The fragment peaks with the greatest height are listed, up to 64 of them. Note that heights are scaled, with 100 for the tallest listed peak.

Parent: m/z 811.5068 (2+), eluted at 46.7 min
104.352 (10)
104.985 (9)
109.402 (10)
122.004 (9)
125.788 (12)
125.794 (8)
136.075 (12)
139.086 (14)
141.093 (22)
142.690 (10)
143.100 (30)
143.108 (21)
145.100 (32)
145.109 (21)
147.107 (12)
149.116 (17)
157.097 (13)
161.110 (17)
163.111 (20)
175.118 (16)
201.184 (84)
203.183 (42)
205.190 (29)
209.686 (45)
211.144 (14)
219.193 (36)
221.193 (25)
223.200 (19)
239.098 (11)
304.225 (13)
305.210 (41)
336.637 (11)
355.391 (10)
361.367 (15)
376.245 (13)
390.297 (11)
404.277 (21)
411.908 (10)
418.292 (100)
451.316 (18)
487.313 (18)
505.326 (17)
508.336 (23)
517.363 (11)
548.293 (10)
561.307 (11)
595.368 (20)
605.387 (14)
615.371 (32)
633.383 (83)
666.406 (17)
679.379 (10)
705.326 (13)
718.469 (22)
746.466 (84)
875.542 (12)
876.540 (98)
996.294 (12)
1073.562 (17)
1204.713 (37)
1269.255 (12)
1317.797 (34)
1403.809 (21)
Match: (itraq8)-ISQLPLASGK(itraq8) - 99%
Modifications: an iTRAQ 8-plex tag on the N-terminus and an iTRAQ 8-plex tag on K10; Matched intensity: 42%; Residues whose order the peaks leave open: P5-L6
Fragment ions:
451.316  y1
508.336  y2
595.368  y3
666.406  y4
876.540  y6
1204.713  y9
418.292  b1
505.326  b2
633.383  b3
746.466  b4
487.313  b2-H2O
615.371  b3-H2O
390.297  a1
605.387  a3
718.469  a4
305.210  whole tag

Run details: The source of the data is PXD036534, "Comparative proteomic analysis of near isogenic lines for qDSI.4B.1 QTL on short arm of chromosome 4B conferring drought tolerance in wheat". This sample is of Triticum aestivum origin. The enzyme used for digestion was trypsin. The instrument used was Q Exactive HF.